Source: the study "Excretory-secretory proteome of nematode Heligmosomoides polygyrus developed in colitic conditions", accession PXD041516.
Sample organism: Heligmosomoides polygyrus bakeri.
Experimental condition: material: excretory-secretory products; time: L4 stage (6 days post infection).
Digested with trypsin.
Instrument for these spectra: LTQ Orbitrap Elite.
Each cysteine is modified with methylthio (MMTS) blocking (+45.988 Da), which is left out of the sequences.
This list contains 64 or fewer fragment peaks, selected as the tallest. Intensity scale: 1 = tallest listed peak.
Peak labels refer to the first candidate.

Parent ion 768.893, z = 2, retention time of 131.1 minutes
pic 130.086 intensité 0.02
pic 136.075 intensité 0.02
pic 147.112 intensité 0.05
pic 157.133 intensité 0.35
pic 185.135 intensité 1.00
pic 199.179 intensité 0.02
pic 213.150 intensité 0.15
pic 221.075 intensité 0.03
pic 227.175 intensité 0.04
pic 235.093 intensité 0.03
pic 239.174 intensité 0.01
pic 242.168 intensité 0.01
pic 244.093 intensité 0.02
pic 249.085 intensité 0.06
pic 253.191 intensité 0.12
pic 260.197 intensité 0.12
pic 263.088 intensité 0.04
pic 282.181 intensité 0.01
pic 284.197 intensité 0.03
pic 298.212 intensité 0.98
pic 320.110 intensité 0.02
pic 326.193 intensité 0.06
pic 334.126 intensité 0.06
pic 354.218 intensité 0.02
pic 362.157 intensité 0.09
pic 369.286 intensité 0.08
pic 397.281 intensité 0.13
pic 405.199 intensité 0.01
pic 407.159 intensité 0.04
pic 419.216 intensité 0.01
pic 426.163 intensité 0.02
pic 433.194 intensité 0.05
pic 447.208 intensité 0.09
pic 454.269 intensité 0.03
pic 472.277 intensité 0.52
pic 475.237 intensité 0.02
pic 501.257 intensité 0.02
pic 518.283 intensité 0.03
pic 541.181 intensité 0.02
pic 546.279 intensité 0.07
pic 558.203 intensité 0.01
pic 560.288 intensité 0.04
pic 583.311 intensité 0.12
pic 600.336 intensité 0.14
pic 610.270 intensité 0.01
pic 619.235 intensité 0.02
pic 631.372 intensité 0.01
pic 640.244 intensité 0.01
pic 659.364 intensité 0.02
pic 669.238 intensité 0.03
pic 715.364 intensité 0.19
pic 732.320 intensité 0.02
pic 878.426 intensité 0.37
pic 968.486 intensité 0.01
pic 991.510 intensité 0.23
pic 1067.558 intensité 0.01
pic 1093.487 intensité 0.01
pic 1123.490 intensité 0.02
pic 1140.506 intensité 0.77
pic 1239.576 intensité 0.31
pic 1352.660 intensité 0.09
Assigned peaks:
- 147.112: y1
- 260.197: y2
- 472.277: y4
- 600.336: y5
- 715.364: y6
- 878.426: y7
- 991.510: y8
- 1140.506: y9
- 1239.576: y10
- 1352.660: y11
- 298.212: b3
- 397.281: b4
- 546.279: b5
- 659.364: b6
- 130.086: y1-NH3
- 454.269: y4-H2O
- 583.311: y5-NH3
- 1123.490: y9-NH3
- 157.133: a2
- 369.286: a4
- 518.283: a5
- 631.372: a6
- 199.179: int. LL-CO
- 227.175: int. LL
- 235.093: int. CL-CO
- 244.093: int. DQ
- 263.088: int. CL
- 362.157: int. LVC
- 407.159: int. YDQ
- 475.237: int. LLVC
- 541.181: int. CLYD
- 136.075: imm Y
Assignment: ALLVCLYDQPDLK, 99%
Modifications: only the fixed ones
Molecular formula: C69H113N15O20S2
Monoisotopic mass: 1535.7728 Da
Backbone bonds with an ion: 10 of 12
Taxon: Heligmosomoides polygyrus
Measured neutral mass: 1535.771 Da